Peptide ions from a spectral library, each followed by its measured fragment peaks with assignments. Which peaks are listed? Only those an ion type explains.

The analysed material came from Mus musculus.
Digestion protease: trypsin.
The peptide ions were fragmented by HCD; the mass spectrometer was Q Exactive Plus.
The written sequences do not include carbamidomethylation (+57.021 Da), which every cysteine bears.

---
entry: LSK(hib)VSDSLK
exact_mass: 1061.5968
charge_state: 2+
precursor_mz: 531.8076
mz: [129.103,130.086,147.113,173.129,201.124,260.196,284.162,286.215,290.100,302.171,314.208,347.230,397.245,401.240,415.256,431.748,462.256,475.267,549.290,648.359,844.479,862.492,931.521,949.525]
intensity: [27.1,16.0,35.6,38.0,18.0,9.2,8.8,25.5,12.2,28.7,14.0,27.5,30.4,12.5,9.0,6.2,14.4,7.5,86.2,100.0,5.0,33.5,15.6,69.1]
ion: ["y1-H2O","y1-NH3","y1","a2","b2","y2","SK(hib)-H2O internal","K(hib)V-CO internal","SDS internal","SK(hib) internal","K(hib)V internal","y3","b3-H2O","SK(hib)V internal","b3","y7^2","y4","y8^2","y5","y6","y7-H2O","y7","y8-H2O","y8"]
Posterior probability: 90%

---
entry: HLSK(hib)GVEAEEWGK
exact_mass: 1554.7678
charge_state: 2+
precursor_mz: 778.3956
mz: [102.055,110.072,129.103,130.087,147.113,159.092,186.123,201.087,204.135,223.156,251.151,272.161,338.182,359.195,390.214,501.248,519.259,552.312,609.342,648.302,708.406,719.331,769.391,819.429,837.444,848.385,908.479,1004.479,1009.538,1037.535,1166.563,1218.604,1287.608,1305.628,1418.716]
intensity: [10.2,91.8,36.8,20.6,30.5,52.7,11.6,11.3,61.5,99.4,100.0,6.1,11.2,5.9,38.2,8.2,16.9,7.7,9.0,7.8,16.5,19.0,6.2,7.8,19.1,10.0,12.5,25.8,8.3,20.4,32.3,7.2,6.0,33.0,8.0]
ion: ["Imm-E","Imm-H","y1-H2O","y1-NH3","y1","Imm-W","y2-H2O","EA internal","y2","a2","b2","K(hib)G internal","b3","SK(hib)G internal","y3","y4-H2O","y4","b4","b5","y5","b6","y6","prec-H2O^2","b7-H2O","b7","y7","b8","y9","a9","b9","b10","y10","y11-H2O","y11","y12"]
Posterior probability: 90%

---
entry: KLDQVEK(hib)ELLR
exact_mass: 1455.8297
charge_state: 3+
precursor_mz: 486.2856
mz: [102.055,158.093,175.120,201.124,215.139,224.176,229.119,242.186,243.136,244.094,271.177,288.204,326.173,339.205,343.162,344.184,372.736,384.262,401.288,443.251,467.262,468.246,472.205,512.321,530.332,556.347,567.317,584.343,695.373,713.389,726.452,727.444,744.465,855.497,873.507,972.573]
intensity: [17.4,7.4,56.9,5.0,6.6,5.0,4.9,7.2,7.5,27.5,13.9,34.9,13.3,11.6,12.1,8.8,6.2,5.4,56.7,6.7,9.3,10.9,6.6,17.7,100.0,11.1,4.8,21.6,5.6,16.9,11.2,6.5,65.1,23.4,29.2,6.3]
ion: ["Imm-E","y1-NH3","y1","LD-CO internal","EL-CO internal","b2-H2O","LD internal","b2","EL internal","DQ internal","y2-NH3","y2","EK(hib)-H2O internal","b3-H2O","DQV internal","EK(hib) internal","y5^2","y3-NH3","y3","VEK(hib) internal","b4-H2O","b4-NH3","DQVE internal","y4-H2O","y4","a5","b5-NH3","b5","b6-H2O","b6","y5-H2O","y5-NH3","y5","y6-H2O","y6","y7"]
Posterior probability: 90%

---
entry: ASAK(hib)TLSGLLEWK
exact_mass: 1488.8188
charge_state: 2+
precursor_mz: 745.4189
mz: [129.102,130.086,131.082,141.066,147.113,159.077,159.092,187.145,212.105,215.140,243.136,258.146,284.199,286.177,316.168,333.193,371.231,373.213,387.228,413.242,444.222,462.236,545.298,575.316,832.456,945.545,1046.594,1260.738]
intensity: [20.0,14.4,14.4,12.1,26.0,18.2,21.6,86.2,24.8,11.6,15.5,20.2,7.7,25.2,7.1,92.7,20.1,17.8,9.4,9.6,33.5,33.3,7.0,31.2,71.4,52.6,100.0,18.7]
ion: ["y1-H2O","y1-NH3","a2","b2-H2O","y1","b2","Imm-W","TL-CO internal","b3-H2O","TL internal","LE internal","LSG internal","GLL internal","AK(hib) internal","y2-NH3","y2","LSGL internal","b7^2","AK(hib)T internal","GLLE internal","y3-H2O","y3","b5","y4","y7","y8","y9","y10"]
Posterior probability: 90%

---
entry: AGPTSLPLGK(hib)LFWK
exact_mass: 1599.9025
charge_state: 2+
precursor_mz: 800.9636
mz: [120.081,129.102,130.086,147.113,159.091,226.119,238.120,256.129,268.130,286.140,309.156,327.168,333.193,385.246,396.188,480.262,482.300,509.274,593.346,595.383,742.455,807.479,864.498,977.587,1074.638,1187.717,1274.756]
intensity: [14.3,7.7,5.3,13.2,8.9,6.5,16.6,12.6,19.5,9.7,9.8,5.6,16.8,11.4,10.4,14.8,31.6,6.1,17.8,28.2,21.4,6.7,19.1,4.8,100.0,10.5,9.7]
ion: ["Imm-F","y1-H2O","y1-NH3","y1","Imm-W","b3","GPT-H2O internal","GPT internal","PTS-H2O internal","PTS internal","b4-H2O","b4","y2","LGK(hib) internal","b5-H2O","y3","PLGK(hib) internal","b6-H2O","y4","PLGK(hib)L internal","PLGK(hib)LF internal","y5","y6","y7","y8","y9","y10"]
Posterior probability: 90%